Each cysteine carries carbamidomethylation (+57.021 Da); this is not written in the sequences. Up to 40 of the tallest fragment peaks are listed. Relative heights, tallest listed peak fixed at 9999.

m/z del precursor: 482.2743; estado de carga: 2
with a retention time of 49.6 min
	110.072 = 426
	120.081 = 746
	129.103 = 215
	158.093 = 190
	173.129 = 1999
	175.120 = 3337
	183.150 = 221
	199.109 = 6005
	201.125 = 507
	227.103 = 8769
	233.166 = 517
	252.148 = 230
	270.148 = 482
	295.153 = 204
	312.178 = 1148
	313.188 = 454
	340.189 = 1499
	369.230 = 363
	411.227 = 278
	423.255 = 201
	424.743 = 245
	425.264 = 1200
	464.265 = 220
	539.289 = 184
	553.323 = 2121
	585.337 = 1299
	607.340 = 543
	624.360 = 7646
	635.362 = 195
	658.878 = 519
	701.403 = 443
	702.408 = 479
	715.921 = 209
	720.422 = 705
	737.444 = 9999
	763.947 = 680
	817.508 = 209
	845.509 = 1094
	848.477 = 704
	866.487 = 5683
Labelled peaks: 175.120 y1 +R, 312.178 y2 +H, 425.264 y3 +L, 553.323 y4 +Q, 624.360 y5 +A, 737.444 y6 +I, 369.230 y6²⁺, 866.487 y7 +E, 227.103 b2 +PE, 340.189 b3 +I, 411.227 b4 +A, 539.289 b5 +Q, 158.093 y1-NH3, 295.153 y2-NH3, 607.340 y5-NH3, 720.422 y6-NH3, 848.477 y7-H2O, 424.743 y7-H2O²⁺, 199.109 a2, 313.188 internal-IAQ, 110.072 imm(H)
Best hit: PEIAQLHR
Confidence in the match: 99%
Formula: C42H70N14O12
Calculated monoisotopic mass: 962.5298 Da
Precursor mass error: +4.4 ppm
Bond coverage: 7 of 7
Protein: Pleckstrin homology domain-containing family G member 5 (PLEKHG5, O94827)
Precursor neutral mass: 962.534 Da
Order not fixed by the main ion series: none

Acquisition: The sample originates from Homo sapiens. The data were collected using HCD fragmentation.